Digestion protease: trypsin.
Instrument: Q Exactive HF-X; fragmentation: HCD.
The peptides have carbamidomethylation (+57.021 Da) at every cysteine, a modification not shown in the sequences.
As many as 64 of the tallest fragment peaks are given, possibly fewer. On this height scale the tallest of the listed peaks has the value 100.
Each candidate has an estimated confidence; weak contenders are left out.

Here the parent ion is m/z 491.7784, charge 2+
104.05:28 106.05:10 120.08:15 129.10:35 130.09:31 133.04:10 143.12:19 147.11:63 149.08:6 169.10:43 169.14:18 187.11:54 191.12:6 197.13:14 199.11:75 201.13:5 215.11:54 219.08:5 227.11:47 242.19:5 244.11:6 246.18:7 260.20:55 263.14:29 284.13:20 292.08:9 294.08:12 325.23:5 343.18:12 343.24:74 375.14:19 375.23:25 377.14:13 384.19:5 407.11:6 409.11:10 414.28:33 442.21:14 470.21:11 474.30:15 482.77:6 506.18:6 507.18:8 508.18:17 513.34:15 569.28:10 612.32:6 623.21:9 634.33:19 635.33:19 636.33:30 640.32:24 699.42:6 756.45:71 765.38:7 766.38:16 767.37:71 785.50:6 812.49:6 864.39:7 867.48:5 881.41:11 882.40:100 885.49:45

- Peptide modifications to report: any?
  No.

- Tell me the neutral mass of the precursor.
  First m/z − 1.00728, then × 2: 981.542 Da.

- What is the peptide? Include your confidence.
  PEGWVAPVK
Confidence in the match: very high

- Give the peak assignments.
  147.11 = y1, 246.18 = y2, 343.24 = y3, 414.28 = y4, 513.34 = y5, 699.42 = y6, 756.45 = y7, 885.49 = y8, 227.11 = b2, 284.13 = b3, 470.21 = b4, 569.28 = b5, 640.32 = b6, 129.10 = y1-H2O, 130.09 = y1-NH3, 325.23 = y3-H2O, 867.48 = y8-H2O, 199.11 = a2, 442.21 = a4, 612.32 = a6, 482.77 = p-H2O++, 343.18 = internal GWV